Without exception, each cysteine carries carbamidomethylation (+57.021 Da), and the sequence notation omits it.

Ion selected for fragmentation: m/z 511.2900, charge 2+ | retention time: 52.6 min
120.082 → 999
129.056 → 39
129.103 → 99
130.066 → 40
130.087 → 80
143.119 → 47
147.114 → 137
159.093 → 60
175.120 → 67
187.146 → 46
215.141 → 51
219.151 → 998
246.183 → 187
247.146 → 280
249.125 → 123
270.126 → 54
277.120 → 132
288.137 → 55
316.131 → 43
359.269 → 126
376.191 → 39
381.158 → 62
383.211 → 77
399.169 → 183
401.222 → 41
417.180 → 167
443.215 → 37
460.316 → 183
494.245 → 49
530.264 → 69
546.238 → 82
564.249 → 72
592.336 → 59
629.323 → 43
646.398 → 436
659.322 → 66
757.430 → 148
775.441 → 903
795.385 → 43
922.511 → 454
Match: VFEWTIVK
Estimated confidence: 90%
Monoisotopic mass: 1020.5644 Da; Mass error: +1.0 ppm; Explained intensity: 91%; Backbone bonds with an ion: 7 of 7; Protein match: Nuclear pore membrane glycoprotein 210 (NUP210, Q8TEM1); Protein positions: 156-163; Protein's organism: Homo sapiens; Residues whose order the peaks leave open: none
Assigned peaks:
  147.114 y1
  246.183 y2
  359.269 y3
  460.316 y4
  646.398 y5
  775.441 y6
  922.511 y7
  247.146 b2
  376.191 b3
  129.103 y1-H2O
  130.087 y1-NH3
  757.430 y6-H2O
  219.151 a2
  187.146 int(TI-CO)
  215.141 int(TI)
  249.125 int(FE-CO)
  270.126 int(WT-H2O)
  277.120 int(FE)
  288.137 int(WT)
  316.131 int(EW)
  383.211 int(WTI-H2O)
  399.169 int(EWT-H2O)
  401.222 int(WTI)
  417.180 int(EWT)
  530.264 int(EWTI)
  564.249 int(FEWT)
  120.082 imm. F
  159.093 imm. W

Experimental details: Material from Homo sapiens was analysed. Fragmentation | HCD.